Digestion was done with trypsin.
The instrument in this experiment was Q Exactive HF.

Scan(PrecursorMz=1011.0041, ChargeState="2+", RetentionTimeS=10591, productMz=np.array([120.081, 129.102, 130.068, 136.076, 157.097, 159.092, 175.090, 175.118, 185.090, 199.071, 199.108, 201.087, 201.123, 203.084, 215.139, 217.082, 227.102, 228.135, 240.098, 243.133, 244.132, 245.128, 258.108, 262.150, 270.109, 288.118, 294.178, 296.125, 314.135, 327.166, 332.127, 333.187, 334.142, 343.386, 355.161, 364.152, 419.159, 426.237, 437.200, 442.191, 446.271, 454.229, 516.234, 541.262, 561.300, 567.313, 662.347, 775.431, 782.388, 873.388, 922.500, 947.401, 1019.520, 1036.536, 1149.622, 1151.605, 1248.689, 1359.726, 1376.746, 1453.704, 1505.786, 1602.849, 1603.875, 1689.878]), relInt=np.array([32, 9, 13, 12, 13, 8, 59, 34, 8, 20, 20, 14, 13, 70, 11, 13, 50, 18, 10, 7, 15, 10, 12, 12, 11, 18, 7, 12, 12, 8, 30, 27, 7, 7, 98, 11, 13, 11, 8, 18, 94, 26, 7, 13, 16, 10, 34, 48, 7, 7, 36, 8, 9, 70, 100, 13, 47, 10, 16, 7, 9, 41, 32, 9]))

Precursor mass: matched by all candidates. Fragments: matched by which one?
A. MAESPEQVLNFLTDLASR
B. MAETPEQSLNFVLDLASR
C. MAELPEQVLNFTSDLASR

A fits best.

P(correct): 99%
Fragment assignments:
120.081: imm. F
157.097: internal SP-CO
175.090: a2
175.118: y1
185.090: internal SP
199.071: internal ES-H2O
199.108: internal PE-CO
201.087: internal AE
203.084: b2
215.139: internal LT
217.082: internal ES
227.102: internal PE
228.135: internal QV
240.098: internal EQ-H2O
245.128: y2-NH3
258.108: internal EQ
262.150: y2
270.109: internal AES-H2O
288.118: internal AES
296.125: internal ESP-H2O
314.135: internal ESP
332.127: b3
333.187: y3
355.161: internal PEQ
419.159: b4
442.191: internal SPEQ
446.271: y4
454.229: internal PEQV
561.300: y5
567.313: internal PEQVL
662.347: y6
775.431: y7
922.500: y8
1019.520: y9-NH3
1036.536: y9
1149.622: y10
1248.689: y11
1359.726: y12-NH3
1376.746: y12
1505.786: y13
1602.849: y14
1689.878: y15